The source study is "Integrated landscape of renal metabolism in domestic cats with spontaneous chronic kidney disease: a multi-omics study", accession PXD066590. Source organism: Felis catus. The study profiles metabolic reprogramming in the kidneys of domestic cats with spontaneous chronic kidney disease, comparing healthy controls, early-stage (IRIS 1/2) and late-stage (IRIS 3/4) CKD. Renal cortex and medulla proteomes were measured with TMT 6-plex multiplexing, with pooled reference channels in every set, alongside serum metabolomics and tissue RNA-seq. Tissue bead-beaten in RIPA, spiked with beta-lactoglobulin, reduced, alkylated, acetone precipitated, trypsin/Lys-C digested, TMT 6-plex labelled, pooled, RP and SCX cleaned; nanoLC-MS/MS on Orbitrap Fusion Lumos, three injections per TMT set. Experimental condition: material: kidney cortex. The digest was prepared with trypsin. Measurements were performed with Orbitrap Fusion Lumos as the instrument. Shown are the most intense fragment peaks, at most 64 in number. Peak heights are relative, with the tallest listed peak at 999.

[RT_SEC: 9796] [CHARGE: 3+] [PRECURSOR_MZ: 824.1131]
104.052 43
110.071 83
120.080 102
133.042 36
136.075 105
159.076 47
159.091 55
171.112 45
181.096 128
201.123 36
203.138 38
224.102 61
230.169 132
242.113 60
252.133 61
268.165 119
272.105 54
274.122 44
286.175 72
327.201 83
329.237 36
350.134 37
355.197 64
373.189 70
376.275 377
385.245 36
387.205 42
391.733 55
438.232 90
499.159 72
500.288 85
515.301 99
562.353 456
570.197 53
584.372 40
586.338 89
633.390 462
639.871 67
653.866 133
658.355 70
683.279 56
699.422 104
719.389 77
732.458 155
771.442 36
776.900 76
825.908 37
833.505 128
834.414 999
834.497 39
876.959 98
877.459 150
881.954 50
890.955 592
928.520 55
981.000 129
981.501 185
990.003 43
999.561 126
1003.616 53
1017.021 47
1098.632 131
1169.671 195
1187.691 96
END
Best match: ATLVC[+57.0215]LISDFYPSGLTVAWK[+229.1629]
Match confidence: 99%
Formula: C113[13C]4H181N24[15N]O31S; Calculated mass: 2469.3181 Da; Precursor error: -0.2 ppm; Matched intensity: 38%; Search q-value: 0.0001
Assigned peaks: 376.275 [y1], 562.353 [y2], 633.390 [y3], 732.458 [y4], 833.505 [y5], 1003.616 [y7], 1187.691 [y9], 286.175 [b3], 385.245 [b4], 658.355 [b6], 771.442 [b7], 268.165 [b3-H2O], 224.102 [int PSG-H2O], 242.113 [int PSG], 350.134 [int SDF], 355.197 [int PSGL], 373.189 [int LVC[+57.0215]], 387.205 [int C[+57.0215]LI], 120.080 [imm F], 133.042 [imm C(cam)], 136.075 [imm Y], 159.091 [imm W], 230.169 [tag ion]